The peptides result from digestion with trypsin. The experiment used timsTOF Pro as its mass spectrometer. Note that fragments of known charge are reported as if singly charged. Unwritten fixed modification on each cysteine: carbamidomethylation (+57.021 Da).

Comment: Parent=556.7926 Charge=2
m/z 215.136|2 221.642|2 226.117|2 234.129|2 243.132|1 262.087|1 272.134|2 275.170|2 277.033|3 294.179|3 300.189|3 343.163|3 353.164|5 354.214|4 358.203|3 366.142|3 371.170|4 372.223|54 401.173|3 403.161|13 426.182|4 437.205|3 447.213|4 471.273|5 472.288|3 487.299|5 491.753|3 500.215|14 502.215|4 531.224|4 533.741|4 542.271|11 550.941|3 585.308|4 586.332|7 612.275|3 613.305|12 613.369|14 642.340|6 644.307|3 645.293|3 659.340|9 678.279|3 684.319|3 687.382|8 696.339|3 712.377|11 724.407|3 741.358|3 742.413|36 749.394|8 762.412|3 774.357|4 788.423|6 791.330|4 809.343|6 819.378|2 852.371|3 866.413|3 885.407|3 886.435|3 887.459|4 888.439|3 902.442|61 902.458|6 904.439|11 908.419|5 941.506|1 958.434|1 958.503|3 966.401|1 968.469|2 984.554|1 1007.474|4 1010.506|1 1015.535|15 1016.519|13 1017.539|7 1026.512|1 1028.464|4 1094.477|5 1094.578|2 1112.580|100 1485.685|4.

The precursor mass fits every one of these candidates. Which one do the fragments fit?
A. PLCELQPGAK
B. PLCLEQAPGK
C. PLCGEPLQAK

The answer is A, PLCELQPGAK.

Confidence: 99%
Ions assigned:
1112.580	parent
902.442	y8
372.223	y4
742.413	y7
1015.535	y9
613.369	y6
500.215	b4
403.161	int. LCE
613.305	b5
353.164	b3-H2O
354.214	y4-H2O
585.308	a5
531.224	int. CELQ
371.170	b3
885.407	y8-NH3
741.358	b6
724.407	y7-H2O
275.170	y3
226.117	int. PGA